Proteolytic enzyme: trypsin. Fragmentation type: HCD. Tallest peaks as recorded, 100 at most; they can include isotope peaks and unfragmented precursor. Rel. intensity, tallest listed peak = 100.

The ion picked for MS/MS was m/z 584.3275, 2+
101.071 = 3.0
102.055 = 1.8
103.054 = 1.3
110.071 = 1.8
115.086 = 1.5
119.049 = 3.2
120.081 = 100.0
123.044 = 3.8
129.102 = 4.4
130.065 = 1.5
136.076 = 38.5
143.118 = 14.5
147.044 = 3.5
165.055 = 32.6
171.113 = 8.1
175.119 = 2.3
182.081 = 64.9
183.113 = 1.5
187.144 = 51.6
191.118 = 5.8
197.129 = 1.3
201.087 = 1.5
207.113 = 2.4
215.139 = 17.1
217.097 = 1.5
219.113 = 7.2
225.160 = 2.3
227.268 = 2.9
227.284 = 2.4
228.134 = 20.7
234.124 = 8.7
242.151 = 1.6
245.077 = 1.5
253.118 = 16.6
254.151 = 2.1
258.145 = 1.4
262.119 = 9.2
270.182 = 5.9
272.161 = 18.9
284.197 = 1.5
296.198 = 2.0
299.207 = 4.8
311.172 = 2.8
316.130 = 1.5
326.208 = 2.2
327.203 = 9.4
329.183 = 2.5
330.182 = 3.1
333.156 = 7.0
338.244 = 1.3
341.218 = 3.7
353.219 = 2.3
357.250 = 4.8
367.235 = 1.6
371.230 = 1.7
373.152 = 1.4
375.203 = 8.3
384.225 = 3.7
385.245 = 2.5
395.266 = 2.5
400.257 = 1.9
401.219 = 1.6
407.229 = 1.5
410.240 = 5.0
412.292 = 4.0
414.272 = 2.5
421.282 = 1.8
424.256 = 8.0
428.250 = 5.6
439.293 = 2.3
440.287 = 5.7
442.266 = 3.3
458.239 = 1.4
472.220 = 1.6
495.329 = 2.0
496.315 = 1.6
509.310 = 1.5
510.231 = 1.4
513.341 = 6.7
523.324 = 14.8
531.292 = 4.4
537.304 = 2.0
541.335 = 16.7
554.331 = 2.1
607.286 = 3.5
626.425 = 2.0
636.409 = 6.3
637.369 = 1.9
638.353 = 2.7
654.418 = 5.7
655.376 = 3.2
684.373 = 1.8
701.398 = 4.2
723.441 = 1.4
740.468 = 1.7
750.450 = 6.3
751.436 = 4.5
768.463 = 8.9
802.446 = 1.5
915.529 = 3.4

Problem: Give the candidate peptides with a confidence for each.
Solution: TLGIGVINFAY (prob. 99%)

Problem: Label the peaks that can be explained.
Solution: 120.081 -> imm F, 136.076 -> imm Y, 143.118 -> int LG-CO, 171.113 -> int LG, 182.081 -> y1+, 187.144 -> a2+, 191.118 -> int FA-CO, 197.129 -> b2-H2O+, 215.139 -> b2+, 219.113 -> int FA, 228.134 -> int IN, 234.124 -> int NF-CO, 253.118 -> y2+, 254.151 -> b3-H2O+, 262.119 -> int NF, 270.182 -> int IGV, 272.161 -> b3+, 284.197 -> int LGI, 327.203 -> int VIN, 333.156 -> int NFA, 341.218 -> int LGIG, 357.250 -> a4+, 367.235 -> b4-H2O+, 375.203 -> int INF, 384.225 -> int GVIN, 385.245 -> b4+, 414.272 -> a5+, 424.256 -> b5-H2O+, 442.266 -> b5+, 513.341 -> a6+, 523.324 -> b6-H2O+, 541.335 -> b6+, 626.425 -> a7+, 636.409 -> b7-H2O+, 654.418 -> b7+, 740.468 -> a8+, 750.450 -> b8-H2O+, 751.436 -> b8-NH3+, 768.463 -> b8+, 915.529 -> b9+

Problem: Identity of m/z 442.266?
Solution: mz=442.266; ion=b5+; description=the first 5 residues (TLGIG), charge 1+

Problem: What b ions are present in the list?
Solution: b2, b3, b4, b5, b6, b7, b8 and b9.

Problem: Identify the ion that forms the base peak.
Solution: The identity of the m/z 120.081 peak is imm F: the immonium ion of phenylalanine.